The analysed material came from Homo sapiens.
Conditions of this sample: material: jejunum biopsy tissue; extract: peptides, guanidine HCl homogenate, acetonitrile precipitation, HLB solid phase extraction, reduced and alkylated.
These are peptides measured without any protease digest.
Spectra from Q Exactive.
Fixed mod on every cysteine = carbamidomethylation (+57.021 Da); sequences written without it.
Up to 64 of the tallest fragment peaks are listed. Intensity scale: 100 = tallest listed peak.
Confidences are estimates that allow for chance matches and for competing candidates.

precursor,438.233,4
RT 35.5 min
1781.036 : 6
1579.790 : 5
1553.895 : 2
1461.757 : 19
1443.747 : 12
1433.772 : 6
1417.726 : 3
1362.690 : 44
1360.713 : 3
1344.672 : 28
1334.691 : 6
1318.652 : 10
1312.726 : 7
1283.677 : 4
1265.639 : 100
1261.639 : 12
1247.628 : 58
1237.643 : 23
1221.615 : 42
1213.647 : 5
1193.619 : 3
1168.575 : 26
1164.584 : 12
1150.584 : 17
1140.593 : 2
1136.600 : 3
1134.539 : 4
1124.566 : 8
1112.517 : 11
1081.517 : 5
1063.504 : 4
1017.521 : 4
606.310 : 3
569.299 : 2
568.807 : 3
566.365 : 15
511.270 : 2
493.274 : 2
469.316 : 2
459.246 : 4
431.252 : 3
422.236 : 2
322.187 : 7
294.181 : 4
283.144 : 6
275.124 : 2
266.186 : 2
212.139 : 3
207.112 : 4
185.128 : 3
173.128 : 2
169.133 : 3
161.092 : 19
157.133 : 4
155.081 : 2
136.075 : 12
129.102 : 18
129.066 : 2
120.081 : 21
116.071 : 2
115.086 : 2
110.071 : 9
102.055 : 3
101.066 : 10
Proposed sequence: LAHHFGKEFTPPVQAA - confident
Mods: none
Monoisotopic mass: 1748.8998 Da
Matched intensity: 59%
Bonds covered: 8 of 15
Protein: Hemoglobin subunit beta (HBB, P68871)
Position in protein: 115-130
Measured neutral mass: 1748.903 Da
Ion assignments:
1781.036 : 6 none
1579.790 : 5 none
1553.895 : 2 none
1461.757 : 19 b13
1443.747 : 12 b13-H2O
1433.772 : 6 a13
1417.726 : 3 none
1362.690 : 44 b12
1360.713 : 3 none
1344.672 : 28 b12-H2O
1334.691 : 6 a12
1318.652 : 10 none
1312.726 : 7 none
1283.677 : 4 none
1265.639 : 100 b11
1261.639 : 12 none
1247.628 : 58 b11-H2O
1237.643 : 23 a11
1221.615 : 42 none
1213.647 : 5 none
1193.619 : 3 none
1168.575 : 26 none
1164.584 : 12 none
1150.584 : 17 b10-H2O
1140.593 : 2 none
1136.600 : 3 none
1134.539 : 4 none
1124.566 : 8 none
1112.517 : 11 none
1081.517 : 5 none
1063.504 : 4 none
1017.521 : 4 none
606.310 : 3 b5
569.299 : 2 none
568.807 : 3 none
566.365 : 15 none
511.270 : 2 none
493.274 : 2 int(PPVQA)
469.316 : 2 none
459.246 : 4 b4
431.252 : 3 a4
422.236 : 2 int(PPVQ)
322.187 : 7 b3
294.181 : 4 int(PPV)
283.144 : 6 none
275.124 : 2 int(HH)
266.186 : 2 none
212.139 : 3 none
207.112 : 4 none
185.128 : 3 b2
173.128 : 2 none
169.133 : 3 none
161.092 : 19 y2
157.133 : 4 a2
155.081 : 2 none
136.075 : 12 none
129.102 : 18 none
129.066 : 2 none
120.081 : 21 immonium F
116.071 : 2 none
115.086 : 2 none
110.071 : 9 immonium H
102.055 : 3 immonium E
101.066 : 10 none